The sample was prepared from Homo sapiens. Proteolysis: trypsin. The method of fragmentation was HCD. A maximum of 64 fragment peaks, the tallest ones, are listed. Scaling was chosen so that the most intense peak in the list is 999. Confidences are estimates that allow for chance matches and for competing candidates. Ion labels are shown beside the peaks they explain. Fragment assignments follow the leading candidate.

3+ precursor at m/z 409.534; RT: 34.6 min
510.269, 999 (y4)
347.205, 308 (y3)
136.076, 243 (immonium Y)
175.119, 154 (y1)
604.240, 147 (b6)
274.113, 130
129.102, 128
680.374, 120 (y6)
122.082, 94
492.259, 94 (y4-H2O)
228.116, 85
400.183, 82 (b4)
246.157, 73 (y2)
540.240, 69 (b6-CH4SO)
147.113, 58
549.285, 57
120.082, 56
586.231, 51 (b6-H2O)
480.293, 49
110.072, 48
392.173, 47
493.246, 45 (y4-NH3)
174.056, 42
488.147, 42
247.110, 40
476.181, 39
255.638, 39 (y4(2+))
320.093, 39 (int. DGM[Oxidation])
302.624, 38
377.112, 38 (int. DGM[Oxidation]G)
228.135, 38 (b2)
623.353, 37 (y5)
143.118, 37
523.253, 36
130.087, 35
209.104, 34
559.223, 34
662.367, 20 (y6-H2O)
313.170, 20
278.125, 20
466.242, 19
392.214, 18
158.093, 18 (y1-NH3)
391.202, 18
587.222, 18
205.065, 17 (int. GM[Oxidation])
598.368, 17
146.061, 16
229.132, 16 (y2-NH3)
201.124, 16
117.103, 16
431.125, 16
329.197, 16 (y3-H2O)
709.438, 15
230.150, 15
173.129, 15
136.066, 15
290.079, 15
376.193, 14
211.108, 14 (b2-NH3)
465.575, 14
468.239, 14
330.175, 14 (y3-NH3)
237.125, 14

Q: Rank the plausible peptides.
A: VQDGM[Oxidation]GLYTAR
How sure: 0.99

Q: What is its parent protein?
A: PR domain zinc finger protein 5 (PRDM5, Q9NQX1), residues 17 to 27.

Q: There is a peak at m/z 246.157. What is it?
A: The signal at m/z 246.157 corresponds to y2, namely the last 2 residues (AR), charge 1+.

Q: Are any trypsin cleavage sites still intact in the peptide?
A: It has none.